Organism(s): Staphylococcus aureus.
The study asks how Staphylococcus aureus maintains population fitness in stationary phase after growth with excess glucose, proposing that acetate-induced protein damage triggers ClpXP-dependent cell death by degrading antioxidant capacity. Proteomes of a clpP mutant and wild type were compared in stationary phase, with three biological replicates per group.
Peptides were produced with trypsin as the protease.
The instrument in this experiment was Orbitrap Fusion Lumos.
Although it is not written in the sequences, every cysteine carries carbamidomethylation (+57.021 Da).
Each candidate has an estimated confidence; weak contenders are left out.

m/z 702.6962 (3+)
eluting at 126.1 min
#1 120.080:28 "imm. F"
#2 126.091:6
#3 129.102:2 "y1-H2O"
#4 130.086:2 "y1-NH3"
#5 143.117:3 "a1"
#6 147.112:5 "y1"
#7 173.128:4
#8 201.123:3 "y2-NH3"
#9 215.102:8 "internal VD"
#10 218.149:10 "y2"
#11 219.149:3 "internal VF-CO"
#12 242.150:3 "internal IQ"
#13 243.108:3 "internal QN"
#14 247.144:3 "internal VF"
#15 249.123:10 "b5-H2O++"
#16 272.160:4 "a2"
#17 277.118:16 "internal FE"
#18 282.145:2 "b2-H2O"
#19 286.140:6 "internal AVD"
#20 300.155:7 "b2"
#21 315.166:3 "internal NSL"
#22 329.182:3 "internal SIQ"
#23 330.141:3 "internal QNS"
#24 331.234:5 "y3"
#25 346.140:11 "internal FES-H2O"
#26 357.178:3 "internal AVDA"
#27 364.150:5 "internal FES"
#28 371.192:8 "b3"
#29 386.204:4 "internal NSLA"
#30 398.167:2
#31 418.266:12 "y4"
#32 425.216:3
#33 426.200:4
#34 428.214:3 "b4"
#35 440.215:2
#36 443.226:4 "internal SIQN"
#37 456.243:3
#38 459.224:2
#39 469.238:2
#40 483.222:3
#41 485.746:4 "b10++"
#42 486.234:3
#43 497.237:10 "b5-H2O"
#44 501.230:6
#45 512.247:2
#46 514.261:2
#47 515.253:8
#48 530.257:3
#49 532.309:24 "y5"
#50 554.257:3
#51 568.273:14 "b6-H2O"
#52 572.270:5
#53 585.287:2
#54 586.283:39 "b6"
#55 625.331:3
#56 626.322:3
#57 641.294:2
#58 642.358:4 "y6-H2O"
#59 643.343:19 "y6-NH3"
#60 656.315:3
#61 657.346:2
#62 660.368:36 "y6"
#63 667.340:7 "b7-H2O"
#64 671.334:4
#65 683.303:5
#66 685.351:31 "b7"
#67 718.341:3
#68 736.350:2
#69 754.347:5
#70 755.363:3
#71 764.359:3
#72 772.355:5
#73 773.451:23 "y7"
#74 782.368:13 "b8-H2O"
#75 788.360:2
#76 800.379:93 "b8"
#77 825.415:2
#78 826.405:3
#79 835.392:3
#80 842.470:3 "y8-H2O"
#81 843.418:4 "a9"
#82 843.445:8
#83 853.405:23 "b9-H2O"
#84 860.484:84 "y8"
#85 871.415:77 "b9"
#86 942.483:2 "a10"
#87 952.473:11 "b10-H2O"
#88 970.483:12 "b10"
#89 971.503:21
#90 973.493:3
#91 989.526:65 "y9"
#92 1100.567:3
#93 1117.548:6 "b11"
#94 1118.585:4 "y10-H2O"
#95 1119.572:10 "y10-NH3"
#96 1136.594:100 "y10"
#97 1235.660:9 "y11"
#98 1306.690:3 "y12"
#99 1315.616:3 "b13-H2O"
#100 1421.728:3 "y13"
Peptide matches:
- (ac)-KEAGSAVDAVFESIQNSLAK (confidence 0.80)
- K(ac)EAGSAVDAVFESIQNSLAK (confidence 0.05)
Precursor neutral mass: 2105.067 Da